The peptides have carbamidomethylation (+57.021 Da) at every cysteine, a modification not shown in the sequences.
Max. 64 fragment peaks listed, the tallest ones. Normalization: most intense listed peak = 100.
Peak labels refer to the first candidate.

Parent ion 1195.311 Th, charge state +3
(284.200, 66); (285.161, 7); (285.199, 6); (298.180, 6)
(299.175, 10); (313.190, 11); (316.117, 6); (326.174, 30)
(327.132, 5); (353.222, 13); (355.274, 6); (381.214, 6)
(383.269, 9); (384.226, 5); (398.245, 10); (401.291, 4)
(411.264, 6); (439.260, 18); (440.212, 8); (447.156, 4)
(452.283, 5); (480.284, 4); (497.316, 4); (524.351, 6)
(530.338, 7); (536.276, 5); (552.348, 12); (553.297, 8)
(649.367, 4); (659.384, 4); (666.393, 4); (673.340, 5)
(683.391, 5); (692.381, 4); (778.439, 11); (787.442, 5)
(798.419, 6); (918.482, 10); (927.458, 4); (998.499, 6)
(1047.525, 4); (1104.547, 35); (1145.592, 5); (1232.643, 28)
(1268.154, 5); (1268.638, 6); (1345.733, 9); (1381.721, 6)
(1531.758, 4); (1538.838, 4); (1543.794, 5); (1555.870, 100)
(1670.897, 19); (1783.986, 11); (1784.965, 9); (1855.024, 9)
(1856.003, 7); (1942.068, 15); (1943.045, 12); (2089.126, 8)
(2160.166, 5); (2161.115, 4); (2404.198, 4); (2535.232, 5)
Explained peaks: b3 (284.200), b3 13C (285.199), internal VVN (313.190), internal DEA (316.117), internal PDI (326.174), internal NPD (327.132), a4 (355.274), b4 (383.269), y3 (401.291), internal PDIL (439.260), internal MDEA (447.156), b5-17 (480.284), b5 (497.316), y4 (530.338), internal PDILL (552.348), y5 (659.384), internal PDILLM (683.391), y13^2 (778.439), y6 (787.442), y7 (918.482), y8 (1047.525), y9 (1104.547), y10 (1232.643), y22^2 (1268.154), y22^2 13C (1268.638), y11 (1345.733), y13-17 (1538.838), y27^2 (1543.794), y13 (1555.870), y14 (1670.897), y15 (1783.986), y15 13C (1784.965), y16 (1855.024), y16 13C (1856.003), y17 (1942.068), y17 13C (1943.045), y18 (2089.126), y19 (2160.166)
Sequence: ALVVNPDILLMDEAFSALDPLIKGEMQEELLR at M+1 (80%); alternatively ALVVN[+0.9840]PDILLMDEAFSALDPLIKGEMQEELLR (10%)
Either deamidation, or the instrument picked a heavier isotope.

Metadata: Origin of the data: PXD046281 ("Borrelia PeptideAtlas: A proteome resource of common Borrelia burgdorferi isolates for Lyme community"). Sample from Borreliella burgdorferi. The sample: strain: B31; time: stationary phase; method: Q Exactive.